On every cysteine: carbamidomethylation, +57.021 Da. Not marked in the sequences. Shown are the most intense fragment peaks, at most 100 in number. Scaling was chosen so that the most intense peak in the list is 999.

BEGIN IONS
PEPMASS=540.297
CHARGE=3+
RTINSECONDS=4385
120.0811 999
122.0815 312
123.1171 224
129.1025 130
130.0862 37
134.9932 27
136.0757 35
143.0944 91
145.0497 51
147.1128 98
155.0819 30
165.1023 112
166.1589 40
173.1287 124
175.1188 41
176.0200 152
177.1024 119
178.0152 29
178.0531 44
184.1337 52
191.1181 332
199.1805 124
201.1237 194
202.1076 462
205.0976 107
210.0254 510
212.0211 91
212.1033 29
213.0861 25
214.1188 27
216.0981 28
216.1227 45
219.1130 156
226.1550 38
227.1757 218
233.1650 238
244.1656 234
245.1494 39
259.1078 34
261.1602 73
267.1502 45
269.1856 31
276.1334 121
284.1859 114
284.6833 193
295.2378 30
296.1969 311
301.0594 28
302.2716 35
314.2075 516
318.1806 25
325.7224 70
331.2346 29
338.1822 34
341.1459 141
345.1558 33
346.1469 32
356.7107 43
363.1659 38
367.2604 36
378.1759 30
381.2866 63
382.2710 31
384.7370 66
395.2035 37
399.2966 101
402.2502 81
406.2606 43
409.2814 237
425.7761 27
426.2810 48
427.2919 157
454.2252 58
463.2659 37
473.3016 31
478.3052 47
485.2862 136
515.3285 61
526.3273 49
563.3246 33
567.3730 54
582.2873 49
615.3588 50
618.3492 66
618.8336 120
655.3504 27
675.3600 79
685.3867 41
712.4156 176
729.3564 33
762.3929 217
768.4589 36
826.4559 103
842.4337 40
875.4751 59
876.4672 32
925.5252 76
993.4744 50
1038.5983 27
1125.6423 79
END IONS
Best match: AFFQSLVNPHFALK
Probability correct: 99%
Elemental formula: C79H115N19O18
Calculated mass: 1617.8667 Da
Matched intensity: 30%
Backbone bonds with an ion: 9 of 13
Organism: Ectocarpus siliculosus
Order not shown by the fragments: A1-F2, F3-Q4, S5-L6, A12-L13
Peaks accounted for:
imm. F: 120.0811
y1-H2O: 129.1025
y1-NH3: 130.0862
y1: 147.1128
a2: 191.1181
b2: 219.1130
y3-NH3: 314.2075
y3: 331.2346
a3: 338.1822
FQS-H2O internal: 345.1558
y6^2: 356.7107
FQS internal: 363.1659
y8^2: 463.2659
y4: 478.3052
y10^2: 563.3246
y5: 615.3588
y11-H2O^2: 618.3492
y6: 712.4156
y7: 826.4559
y8: 925.5252
y10: 1125.6423

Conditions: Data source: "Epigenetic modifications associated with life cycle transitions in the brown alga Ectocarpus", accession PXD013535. Sample origin: Ectocarpus siliculosus. The sample: strain: Ec32; material: histones from isolated nuclei; extract: acid-extracted histones, SDS-PAGE gel band, protease digest. The sample was digested using trypsin. MS instrument: Q Exactive HF-X | fragmentation: HCD.